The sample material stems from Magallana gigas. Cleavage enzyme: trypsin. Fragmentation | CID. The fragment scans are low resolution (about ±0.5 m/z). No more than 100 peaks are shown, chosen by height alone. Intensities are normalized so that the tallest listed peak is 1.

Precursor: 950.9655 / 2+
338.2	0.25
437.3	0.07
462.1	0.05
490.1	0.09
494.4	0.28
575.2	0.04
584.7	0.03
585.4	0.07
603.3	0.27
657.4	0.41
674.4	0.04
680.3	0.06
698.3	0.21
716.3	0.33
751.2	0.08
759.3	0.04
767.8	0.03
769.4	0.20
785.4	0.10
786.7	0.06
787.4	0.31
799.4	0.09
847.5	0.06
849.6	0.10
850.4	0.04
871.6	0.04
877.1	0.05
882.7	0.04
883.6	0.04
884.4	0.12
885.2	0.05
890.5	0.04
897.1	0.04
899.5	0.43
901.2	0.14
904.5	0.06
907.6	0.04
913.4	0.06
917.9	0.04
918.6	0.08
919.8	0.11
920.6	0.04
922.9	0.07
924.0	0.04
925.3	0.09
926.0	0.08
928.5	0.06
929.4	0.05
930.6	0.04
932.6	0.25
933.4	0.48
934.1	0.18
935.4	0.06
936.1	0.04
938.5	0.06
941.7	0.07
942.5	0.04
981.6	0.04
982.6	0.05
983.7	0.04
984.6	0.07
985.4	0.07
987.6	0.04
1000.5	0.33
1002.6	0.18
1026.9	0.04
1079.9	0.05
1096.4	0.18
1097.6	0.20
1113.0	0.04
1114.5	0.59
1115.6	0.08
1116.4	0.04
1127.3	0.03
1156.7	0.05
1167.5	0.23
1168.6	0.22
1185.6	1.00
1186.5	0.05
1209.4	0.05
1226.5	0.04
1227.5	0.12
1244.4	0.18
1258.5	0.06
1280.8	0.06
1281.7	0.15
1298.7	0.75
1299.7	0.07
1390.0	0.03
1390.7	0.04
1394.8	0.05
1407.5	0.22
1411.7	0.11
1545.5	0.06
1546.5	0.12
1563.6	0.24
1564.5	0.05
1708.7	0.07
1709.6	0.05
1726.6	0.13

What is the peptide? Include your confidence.
TSDWIIANTNQYGVYR (0.99)

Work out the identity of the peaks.
338.2: y2; 437.3: y3; 490.1: b4; 494.4: y4; 575.2: a5; 585.4: b5-H2O; 603.3: b5; 657.4: y5; 698.3: b6-H2O; 716.3: b6; 759.3: a7; 769.4: b7-H2O; 785.4: y6; 787.4: b7; 799.4: y13^2+; 884.4: b8-NH3; 885.2: b8-NH3 13C; 899.5: y7; 1000.5: y8; 1002.6: b9; 1096.4: y9-H2O; 1097.6: y9-NH3; 1114.5: y9; 1115.6: y9 13C; 1167.5: y10-H2O; 1185.6: y10; 1186.5: y10 13C; 1226.5: b11-H2O; 1227.5: b11-NH3; 1244.4: b11; 1281.7: y11-NH3; 1298.7: y11; 1299.7: y11 13C; 1390.7: b12-NH3; 1407.5: b12; 1411.7: y12

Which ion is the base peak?
m/z 1185.6 is due to y10, that is, the last 10 residues (ANTNQYGVYR), charge 1+.

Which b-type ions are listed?
b4, b5, b6, b7, b9, b11 and b12.

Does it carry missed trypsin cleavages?
Count: 0.

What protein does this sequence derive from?
Aminopeptidase N (A0A8W8MFB7), residues 3342 to 3357 (not unique: other genes encoding it, 1).